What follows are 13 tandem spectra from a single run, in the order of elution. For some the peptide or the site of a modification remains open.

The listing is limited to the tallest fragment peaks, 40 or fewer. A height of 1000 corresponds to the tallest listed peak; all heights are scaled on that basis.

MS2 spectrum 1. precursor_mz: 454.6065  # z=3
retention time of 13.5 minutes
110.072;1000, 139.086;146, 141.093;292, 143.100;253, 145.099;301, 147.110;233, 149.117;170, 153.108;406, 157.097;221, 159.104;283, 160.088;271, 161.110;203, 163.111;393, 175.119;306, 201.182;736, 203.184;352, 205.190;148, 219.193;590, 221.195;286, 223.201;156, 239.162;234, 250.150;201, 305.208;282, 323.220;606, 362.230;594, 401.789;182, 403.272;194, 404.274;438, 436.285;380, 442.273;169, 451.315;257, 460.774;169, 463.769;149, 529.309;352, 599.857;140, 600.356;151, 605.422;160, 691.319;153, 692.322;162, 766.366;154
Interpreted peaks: no ion series assigned
Match: unidentified

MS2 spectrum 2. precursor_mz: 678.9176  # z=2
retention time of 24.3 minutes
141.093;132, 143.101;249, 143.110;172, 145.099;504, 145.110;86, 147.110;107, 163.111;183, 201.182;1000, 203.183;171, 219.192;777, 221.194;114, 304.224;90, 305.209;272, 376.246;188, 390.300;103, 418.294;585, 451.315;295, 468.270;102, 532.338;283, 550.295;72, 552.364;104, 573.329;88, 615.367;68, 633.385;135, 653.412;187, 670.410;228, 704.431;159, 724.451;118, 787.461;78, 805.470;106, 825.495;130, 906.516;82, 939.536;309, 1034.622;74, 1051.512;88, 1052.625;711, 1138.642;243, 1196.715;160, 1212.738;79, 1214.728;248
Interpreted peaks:
451.315 → y(1)+ +K(itraq8)
552.364 → y(2)+ +T
653.412 → y(3)+ +T
724.451 → y(4)+ +A
825.495 → y(5)+ +T
939.536 → y(6)+ +N
418.294 → b(1)+ +(itraq8)-L
532.338 → b(2)+ +N
633.385 → b(3)+ +T
805.470 → b(5)+ +AT
906.516 → b(6)+ +T
787.461 → b(5)-H2O+
390.300 → a(1)+
670.410 → precursor-NH3++
305.209 → tag ion
Match: (itraq8)-LNTATTK(itraq8)
Confidence: 95%
Modifications: an iTRAQ 8-plex tag on the N-terminus and an iTRAQ 8-plex tag on K7; Calculated mass: 1355.8234 Da; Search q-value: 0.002

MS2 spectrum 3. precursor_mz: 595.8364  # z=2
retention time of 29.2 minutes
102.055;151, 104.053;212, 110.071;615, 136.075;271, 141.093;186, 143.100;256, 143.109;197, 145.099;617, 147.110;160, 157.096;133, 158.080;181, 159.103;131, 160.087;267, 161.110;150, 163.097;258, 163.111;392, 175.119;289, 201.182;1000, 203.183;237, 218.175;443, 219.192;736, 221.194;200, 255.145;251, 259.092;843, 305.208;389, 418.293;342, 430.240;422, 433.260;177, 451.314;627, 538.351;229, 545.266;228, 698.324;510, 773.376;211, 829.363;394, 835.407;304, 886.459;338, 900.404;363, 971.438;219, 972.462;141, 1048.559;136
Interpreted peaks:
175.119 → y(1)+ +R
430.240 → y(4)+ +SAP
545.266 → y(5)+ +D
773.376 → y(7)+ +ID
418.293 → b(1)+ +(itraq8)-I
255.145 → y(2)-NH3+
Match: (itraq8)-IIDDSAPR
Confidence: 75%

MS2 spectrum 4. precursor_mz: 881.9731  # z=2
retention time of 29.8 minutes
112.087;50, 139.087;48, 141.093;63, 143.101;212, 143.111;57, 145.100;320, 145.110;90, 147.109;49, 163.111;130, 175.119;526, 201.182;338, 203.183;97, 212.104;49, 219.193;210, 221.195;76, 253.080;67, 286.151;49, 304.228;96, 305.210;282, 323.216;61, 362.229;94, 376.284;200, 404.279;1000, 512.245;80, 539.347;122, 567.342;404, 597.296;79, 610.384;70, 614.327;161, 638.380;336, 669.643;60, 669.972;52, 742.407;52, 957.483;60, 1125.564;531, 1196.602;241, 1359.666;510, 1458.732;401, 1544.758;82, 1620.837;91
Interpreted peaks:
175.119 → y(1)+ +R
614.327 → y(5)+
957.483 → y(8)+ +SQQ
1125.564 → y(10)+ +PA
1196.602 → y(11)+ +A
1359.666 → y(12)+ +Y
404.279 → b(1)+ +(itraq8)-V
567.342 → b(2)+ +Y
638.380 → b(3)+ +A
597.296 → y(5)-NH3+
376.284 → a(1)+
539.347 → a(2)+
610.384 → a(3)+
212.104 → internal PN
512.245 → internal PASQQ
112.087 → imm R-NH3
Match: (itraq8)-VYAPASQQPNLDR
Confidence: 95%
Modifications: an iTRAQ 8-plex tag on the N-terminus; Calculated mass: 1761.9317 Da; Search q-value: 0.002

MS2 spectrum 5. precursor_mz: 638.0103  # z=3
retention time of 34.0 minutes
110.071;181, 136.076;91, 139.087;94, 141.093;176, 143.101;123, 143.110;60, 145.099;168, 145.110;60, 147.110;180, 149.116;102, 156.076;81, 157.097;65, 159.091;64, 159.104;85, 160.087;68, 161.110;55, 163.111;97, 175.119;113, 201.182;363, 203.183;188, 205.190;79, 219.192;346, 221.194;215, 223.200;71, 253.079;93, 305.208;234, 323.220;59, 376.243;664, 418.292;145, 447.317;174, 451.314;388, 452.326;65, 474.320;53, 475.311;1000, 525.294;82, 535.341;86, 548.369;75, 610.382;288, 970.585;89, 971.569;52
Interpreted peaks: no ion series assigned
Match: no confident match

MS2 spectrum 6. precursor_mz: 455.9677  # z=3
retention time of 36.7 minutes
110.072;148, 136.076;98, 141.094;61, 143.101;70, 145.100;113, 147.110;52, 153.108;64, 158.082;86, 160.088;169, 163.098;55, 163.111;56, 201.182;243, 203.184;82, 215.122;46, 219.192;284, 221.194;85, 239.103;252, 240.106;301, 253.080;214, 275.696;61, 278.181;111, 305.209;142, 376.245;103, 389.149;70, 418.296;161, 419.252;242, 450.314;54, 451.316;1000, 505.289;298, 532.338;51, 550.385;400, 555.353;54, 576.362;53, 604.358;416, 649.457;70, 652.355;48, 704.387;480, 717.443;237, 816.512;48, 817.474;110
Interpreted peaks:
451.316 → y(1)+ +K(itraq8)
550.385 → y(2)+ +V
275.696 → y(2)++
649.457 → y(3)+ +V
376.245 → b(1)+ +(itraq8)-A
505.289 → b(2)+ +E
604.358 → b(3)+ +V
717.443 → b(4)+ +L
816.512 → b(5)+ +V
576.362 → a(3)+
305.209 → tag ion
Match: (itraq8)-AEVLVVK(itraq8)
Confidence: 90%
Modifications: an iTRAQ 8-plex tag on the N-terminus and an iTRAQ 8-plex tag on K7; Calculated mass: 1364.8853 Da; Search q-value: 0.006

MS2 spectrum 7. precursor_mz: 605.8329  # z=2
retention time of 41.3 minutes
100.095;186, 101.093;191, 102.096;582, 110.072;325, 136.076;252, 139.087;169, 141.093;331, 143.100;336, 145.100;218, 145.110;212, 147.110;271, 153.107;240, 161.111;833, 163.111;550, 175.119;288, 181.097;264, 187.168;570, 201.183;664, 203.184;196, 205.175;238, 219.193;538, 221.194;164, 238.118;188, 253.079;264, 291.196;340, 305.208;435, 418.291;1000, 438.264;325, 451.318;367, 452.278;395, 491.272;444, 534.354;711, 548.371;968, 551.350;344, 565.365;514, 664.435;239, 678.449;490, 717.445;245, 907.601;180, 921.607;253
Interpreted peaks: no ion series assigned
Match: no reliable match

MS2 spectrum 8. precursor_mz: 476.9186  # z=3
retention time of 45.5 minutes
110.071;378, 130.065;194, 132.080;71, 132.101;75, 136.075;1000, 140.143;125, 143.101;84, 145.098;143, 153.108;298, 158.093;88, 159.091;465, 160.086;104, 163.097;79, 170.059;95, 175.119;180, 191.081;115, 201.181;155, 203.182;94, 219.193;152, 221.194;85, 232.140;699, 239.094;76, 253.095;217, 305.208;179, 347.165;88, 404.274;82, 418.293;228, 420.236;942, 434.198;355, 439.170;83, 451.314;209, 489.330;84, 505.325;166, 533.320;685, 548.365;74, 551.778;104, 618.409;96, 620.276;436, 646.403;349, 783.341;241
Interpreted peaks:
175.119 → y(1)+ +R
232.140 → y(2)+ +G
347.165 → y(3)+ +D
434.198 → y(4)+ +S
620.276 → y(5)+ +W
783.341 → y(6)+ +Y
420.236 → b(1)+ +(itraq8)-D
533.320 → b(2)+ +L
646.403 → b(3)+ +L
158.093 → y(1)-NH3+
505.325 → a(2)+
618.409 → a(3)+
136.075 → imm Y
159.091 → imm W
Match: (itraq8)-DLLYWSDGR
Confidence: 99%
Modifications: an iTRAQ 8-plex tag on the N-terminus; Calculated mass: 1427.7352 Da; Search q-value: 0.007

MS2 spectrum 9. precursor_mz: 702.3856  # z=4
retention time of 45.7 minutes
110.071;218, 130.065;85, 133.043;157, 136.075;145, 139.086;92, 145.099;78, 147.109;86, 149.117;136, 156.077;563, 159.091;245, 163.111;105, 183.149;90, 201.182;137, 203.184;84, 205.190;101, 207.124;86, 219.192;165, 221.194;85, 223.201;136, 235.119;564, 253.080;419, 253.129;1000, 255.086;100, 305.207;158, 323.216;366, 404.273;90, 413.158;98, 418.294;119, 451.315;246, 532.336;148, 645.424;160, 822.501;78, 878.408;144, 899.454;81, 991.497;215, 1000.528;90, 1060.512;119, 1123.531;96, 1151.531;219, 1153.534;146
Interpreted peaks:
451.315 → y(1)+ +K(itraq8)
418.294 → b(1)+ +(itraq8)-L
532.336 → b(2)+ +N
645.424 → b(3)+ +I
136.075 → imm Y
159.091 → imm W
Match: (itraq8)-LNIWANYVEEEK(itraq8)EEK(itraq8)
Confidence: 40%

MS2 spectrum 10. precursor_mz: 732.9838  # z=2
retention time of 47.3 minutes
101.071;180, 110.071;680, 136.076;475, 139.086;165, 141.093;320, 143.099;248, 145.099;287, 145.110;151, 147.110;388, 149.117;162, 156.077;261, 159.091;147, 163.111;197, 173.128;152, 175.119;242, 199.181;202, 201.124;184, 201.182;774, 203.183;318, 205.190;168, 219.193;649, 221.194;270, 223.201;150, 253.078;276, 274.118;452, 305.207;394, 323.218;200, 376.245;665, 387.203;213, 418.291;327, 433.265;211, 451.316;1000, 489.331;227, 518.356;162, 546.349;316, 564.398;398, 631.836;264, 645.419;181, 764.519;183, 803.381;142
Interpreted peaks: no ion series assigned
Match: not identified

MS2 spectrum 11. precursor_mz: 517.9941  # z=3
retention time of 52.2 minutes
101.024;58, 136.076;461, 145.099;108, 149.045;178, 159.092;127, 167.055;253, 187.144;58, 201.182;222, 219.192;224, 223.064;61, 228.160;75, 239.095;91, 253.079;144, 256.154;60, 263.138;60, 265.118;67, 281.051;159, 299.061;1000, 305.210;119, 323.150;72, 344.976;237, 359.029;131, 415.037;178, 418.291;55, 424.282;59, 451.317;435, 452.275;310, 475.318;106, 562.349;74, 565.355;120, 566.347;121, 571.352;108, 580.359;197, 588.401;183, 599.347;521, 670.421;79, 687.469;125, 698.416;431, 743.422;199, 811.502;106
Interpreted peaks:
451.317 → y(1)+ +K(itraq8)
566.347 → y(2)+ +D
475.318 → b(2)+ +(itraq8)-GL
588.401 → b(3)+ +I
687.469 → b(4)+ +V
159.092 → imm W
305.210 → tag ion
Match: (itraq8)-GLIVLWDK(itraq8)
Confidence: 80%

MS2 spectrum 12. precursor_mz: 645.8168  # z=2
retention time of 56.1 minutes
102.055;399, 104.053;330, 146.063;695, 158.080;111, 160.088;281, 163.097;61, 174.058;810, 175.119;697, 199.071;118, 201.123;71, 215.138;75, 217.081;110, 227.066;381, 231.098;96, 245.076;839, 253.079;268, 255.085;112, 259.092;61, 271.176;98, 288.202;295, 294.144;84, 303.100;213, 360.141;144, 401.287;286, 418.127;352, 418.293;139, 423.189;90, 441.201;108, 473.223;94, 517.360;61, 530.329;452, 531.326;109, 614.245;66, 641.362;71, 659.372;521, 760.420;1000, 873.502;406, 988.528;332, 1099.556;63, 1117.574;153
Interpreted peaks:
175.119 → y(1)+ +R
288.202 → y(2)+ +I
401.287 → y(3)+ +L
530.329 → y(4)+ +E
659.372 → y(5)+ +E
760.420 → y(6)+ +T
873.502 → y(7)+ +L
988.528 → y(8)+ +D
1117.574 → y(9)+ +E
174.058 → b(1)+ +(ac)-M
303.100 → b(2)+ +E
418.127 → b(3)+ +D
271.176 → y(2)-NH3+
641.362 → y(5)-H2O+
1099.556 → y(9)-H2O+
614.245 → b(5)-H2O+
146.063 → a(1)+
215.138 → internal LT
217.081 → internal ED-CO
227.066 → internal ED-H2O
231.098 → internal TE
245.076 → internal ED
259.092 → internal EE
360.141 → internal TEE
473.223 → internal LTEE
102.055 → imm E
104.053 → imm M
Match: (ac)-MEDLTEELIR
Confidence: 99%
Modifications: acetylation on the N-terminus; Calculated mass: 1289.6173 Da; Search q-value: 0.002

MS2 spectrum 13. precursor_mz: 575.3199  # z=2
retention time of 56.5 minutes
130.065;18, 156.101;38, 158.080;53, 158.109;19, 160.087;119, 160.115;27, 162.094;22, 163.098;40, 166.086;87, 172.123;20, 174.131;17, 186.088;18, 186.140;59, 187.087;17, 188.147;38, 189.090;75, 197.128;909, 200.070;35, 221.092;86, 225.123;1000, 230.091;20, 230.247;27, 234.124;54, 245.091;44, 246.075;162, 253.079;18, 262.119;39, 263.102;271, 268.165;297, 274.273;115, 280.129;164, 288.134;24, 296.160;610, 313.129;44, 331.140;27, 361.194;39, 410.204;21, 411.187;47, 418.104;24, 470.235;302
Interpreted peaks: no ion series assigned
Match: none found

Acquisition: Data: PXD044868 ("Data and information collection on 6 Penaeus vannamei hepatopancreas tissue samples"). Taxon: Penaeus vannamei. The sample: material: hepatopancreas; treatment: white spot syndrome virus infection; time: 12 h post infection. The digesting enzyme was trypsin. What were the spectra measured on? Q Exactive HF.